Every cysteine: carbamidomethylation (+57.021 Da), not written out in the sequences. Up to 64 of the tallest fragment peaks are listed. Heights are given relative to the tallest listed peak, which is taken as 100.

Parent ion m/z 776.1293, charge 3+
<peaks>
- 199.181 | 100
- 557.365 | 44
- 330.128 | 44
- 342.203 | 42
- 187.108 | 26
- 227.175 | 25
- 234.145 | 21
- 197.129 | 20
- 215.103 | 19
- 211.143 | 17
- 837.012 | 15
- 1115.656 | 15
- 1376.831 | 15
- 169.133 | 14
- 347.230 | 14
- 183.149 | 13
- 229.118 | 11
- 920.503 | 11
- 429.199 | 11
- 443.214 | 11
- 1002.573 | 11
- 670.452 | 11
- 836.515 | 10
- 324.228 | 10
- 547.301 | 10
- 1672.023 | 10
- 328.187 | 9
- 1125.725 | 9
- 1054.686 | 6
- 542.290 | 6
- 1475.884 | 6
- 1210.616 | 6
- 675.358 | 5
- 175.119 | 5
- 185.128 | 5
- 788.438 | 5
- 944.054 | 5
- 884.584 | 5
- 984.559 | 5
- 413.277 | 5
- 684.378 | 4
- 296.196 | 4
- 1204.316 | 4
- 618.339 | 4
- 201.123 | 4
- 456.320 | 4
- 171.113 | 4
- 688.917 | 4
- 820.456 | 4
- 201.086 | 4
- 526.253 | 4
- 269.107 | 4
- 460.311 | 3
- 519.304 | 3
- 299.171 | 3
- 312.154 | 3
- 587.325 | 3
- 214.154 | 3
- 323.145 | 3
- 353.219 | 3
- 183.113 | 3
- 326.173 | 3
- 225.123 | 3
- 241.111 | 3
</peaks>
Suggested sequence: LIDVDVPVVGGHAGITILPLLSK (confident, 99%)
Modifications: none; Explained intensity: 81%; Backbone bonds with an ion: 13 of 22; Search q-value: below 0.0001; Order not shown by the fragments: V4-V6, P7-V8, G10-H12, G14-I15, T16-I17, S22-K23
Fragment annotation: int. VP-CO (169.133), int. GI (171.113), int. LS-H2O (183.113), int. LP-CO (183.149), int. DV-CO (187.108), int. VP (197.129), a2 (199.181), int. LS (201.123), int. LP (211.143), int. DV (215.103), b2 (227.175), int. ID (229.118), y2 (234.145), int. VPV (296.196), int. DVP (312.154), int. GGHA (323.145), int. ILP (324.228), int. IDV (328.187), int. DVD (330.128), b3 (342.203), y3 (347.230), int. PVVG (353.219), int. DVDV (429.199), int. IDVD (443.214), y4 (460.311), int. PVVGGH (547.301), y5 (557.365), y6 (670.452), y14(2+) (688.917), y17(2+) (836.515), y17(2+) iso1 (837.012), y8 (884.584), y10 (1054.686), y11 (1125.725), y14 (1376.831), y15 (1475.884), y17 (1672.023)

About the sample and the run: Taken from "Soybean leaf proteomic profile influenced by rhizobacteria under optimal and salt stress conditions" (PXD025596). Organism(s): Glycine max. Experimental condition: material: leaf; setting: growth chamber, vermiculite; time: 28 days after planting. Proteolysis was carried out with trypsin. Spectra from Q Exactive HF.